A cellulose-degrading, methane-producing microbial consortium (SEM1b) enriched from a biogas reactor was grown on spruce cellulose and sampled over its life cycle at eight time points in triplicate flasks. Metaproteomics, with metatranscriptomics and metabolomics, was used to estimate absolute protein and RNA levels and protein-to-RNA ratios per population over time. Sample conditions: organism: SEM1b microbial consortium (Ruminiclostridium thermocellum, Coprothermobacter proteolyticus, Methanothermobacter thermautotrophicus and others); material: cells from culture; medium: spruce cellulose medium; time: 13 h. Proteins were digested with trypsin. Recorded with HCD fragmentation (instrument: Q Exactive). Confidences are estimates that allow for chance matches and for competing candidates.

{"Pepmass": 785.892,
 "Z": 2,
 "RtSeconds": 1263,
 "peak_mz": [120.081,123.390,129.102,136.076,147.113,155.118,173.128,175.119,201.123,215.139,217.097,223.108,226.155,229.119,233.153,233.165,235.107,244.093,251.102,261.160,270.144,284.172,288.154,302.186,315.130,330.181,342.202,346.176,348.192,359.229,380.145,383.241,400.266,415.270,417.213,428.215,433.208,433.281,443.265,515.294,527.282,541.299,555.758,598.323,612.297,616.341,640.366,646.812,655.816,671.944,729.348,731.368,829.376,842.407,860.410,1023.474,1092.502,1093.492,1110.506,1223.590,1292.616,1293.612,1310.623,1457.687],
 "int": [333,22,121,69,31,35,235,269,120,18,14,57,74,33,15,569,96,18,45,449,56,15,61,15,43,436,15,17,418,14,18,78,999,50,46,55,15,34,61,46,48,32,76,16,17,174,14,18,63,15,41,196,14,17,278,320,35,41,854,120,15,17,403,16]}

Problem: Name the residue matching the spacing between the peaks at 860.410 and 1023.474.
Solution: Peak-to-peak difference 163.064; matches tyrosine (Y), residue mass 163.063.

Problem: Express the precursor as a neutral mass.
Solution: M = (m/z − 1.00728) × 2 = 1569.769 Da.

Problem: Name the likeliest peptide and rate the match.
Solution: LFSISYEDTDPKR
Match confidence: firm

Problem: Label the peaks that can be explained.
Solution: y1 175.119 | y3 400.266 | y4 515.294 | y5 616.341 | y6 731.368 | y7 860.410 | y8 1023.474 | y9 1110.506 | y9^2 555.758 | y10 1223.590 | y10^2 612.297 | y11 1310.623 | y11^2 655.816 | y12 1457.687 | y12^2 729.348 | b2 261.160 | b3 348.192 | y3-17 383.241 | y7-18 842.407 | y9-18 1092.502 | y11-18 1292.616 | y11-18^2 646.812 | b3-18 330.181 | b4-18 443.265 | a2 233.165 | internal SI-28 173.128 | internal SI 201.123 | internal FS-18 217.097 | internal SY-28 223.108 | internal PK 226.155 | internal FS 235.107 | internal SY 251.102 | internal SIS-18 270.144 | internal SIS 288.154 | internal SYE 380.145 | imm(F) 120.081 | imm(Y) 136.076 | y11-18 M+1 1293.612

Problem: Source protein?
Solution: non-specific protein-tyrosine kinase (Cthe_1363, A3DF66, Acetivibrio thermocellus), residues 118 to 130.

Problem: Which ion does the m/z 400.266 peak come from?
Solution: The ion observed at m/z 400.266 is y3. It represents the last 3 residues (PKR), charge 1+.